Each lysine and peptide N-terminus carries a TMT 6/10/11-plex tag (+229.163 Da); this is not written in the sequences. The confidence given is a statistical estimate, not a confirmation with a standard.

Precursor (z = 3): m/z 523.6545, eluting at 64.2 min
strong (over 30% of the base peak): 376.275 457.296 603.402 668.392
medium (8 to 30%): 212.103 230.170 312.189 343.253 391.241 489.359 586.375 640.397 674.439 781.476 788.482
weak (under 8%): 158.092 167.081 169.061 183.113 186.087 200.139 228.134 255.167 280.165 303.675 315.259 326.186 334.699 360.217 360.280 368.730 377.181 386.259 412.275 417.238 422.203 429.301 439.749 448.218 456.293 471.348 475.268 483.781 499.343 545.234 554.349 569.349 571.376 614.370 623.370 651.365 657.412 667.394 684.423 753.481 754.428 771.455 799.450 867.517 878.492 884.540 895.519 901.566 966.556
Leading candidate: INPNLNANLK
Certainty: 99%
Chemical formula: C64[13C]8H123N17[15N]2O19; Theoretical neutral mass: 1567.9452 Da; Precursor mass error: -2.2 ppm; Matched intensity: 77%; Backbone bonds with an ion: 9 of 9; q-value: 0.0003; Source protein: Junctophilin (jp, Q966S5); Position in protein: 640-649; Order not shown by the fragments: none
Fragment ions:
376.275 → y(1)
489.359 → y(2)
603.402 → y(3)
674.439 → y(4)
788.482 → y(5)
901.566 → y(6)
343.253 → b(1)
457.296 → b(2)
554.349 → b(3)
668.392 → b(4)
781.476 → b(5)
895.519 → b(6)
966.556 → b(7)
471.348 → y(2)-H2O
586.375 → y(3)-NH3
657.412 → y(4)-NH3
771.455 → y(5)-NH3
884.540 → y(6)-NH3
651.365 → b(4)-NH3
878.492 → b(6)-NH3
315.259 → a(1)
429.301 → a(2)
640.397 → a(4)
753.481 → a(5)
867.517 → a(6)
158.092 → NA-CO internal
186.087 → NA internal
200.139 → NL-CO internal
212.103 → NP internal
228.134 → NL internal
230.170 → whole tag

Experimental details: Organism: Drosophila melanogaster. Recorded for this sample: run type: fraction series; strain: w1118; material: thorax (skeletal muscle), male; mixed conditions: age 1 week and 8 weeks; fraction: 4. For digestion, trypsin was used. Fragmentation by HCD; spectra measured on Orbitrap Fusion.